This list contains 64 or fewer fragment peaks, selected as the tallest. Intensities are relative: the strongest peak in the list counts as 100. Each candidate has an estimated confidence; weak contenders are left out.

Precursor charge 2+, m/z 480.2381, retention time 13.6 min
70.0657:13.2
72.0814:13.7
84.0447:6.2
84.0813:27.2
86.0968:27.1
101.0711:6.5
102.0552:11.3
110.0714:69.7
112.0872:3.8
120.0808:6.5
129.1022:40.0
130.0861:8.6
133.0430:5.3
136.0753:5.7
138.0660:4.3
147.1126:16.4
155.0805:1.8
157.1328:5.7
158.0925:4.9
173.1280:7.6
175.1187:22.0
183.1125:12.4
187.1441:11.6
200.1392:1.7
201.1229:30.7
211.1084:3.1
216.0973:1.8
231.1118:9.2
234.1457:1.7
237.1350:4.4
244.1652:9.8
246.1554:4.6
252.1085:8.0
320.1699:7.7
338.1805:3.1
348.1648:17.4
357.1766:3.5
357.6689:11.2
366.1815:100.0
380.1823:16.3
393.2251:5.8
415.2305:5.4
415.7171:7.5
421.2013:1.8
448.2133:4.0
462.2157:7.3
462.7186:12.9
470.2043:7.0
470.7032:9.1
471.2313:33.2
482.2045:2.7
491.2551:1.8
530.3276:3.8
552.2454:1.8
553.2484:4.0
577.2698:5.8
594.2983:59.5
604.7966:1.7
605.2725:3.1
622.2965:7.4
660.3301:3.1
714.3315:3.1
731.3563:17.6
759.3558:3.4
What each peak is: Imm-V 72.08 | Imm-E-H2O 84.04 | a1 102.06 | Imm-H 110.07 | Imm-R-NH3 112.09 | Imm-F 120.08 | y1-NH3 158.09 | y1 175.12 | a2 201.12 | b2-H2O 211.11 | internal VH 237.14 | y2 246.16 | internal HN 252.11 | a3 338.18 | b3-H2O 348.16 | y6-H2O^2+ 357.18 | b6^2+ 357.67 | b3 366.18 | y3 393.23 | y7^2+ 415.72 | b4-H2O 462.22 | p-H2O^2+ 471.23 | y5-NH3 577.27 | y5 594.30 | b6 714.33 | y6 731.36
Candidate: EVHNSFAR, probability 0.99
Chemical formula: C41H62N14O13; Mass error: -0.4 ppm; Species: Nasonia vitripennis

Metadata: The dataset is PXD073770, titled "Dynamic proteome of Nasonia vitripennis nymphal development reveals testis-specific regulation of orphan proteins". The sample was taken from Nasonia vitripennis. The peptides result from digestion with trypsin. Instrument used: Q Exactive HF.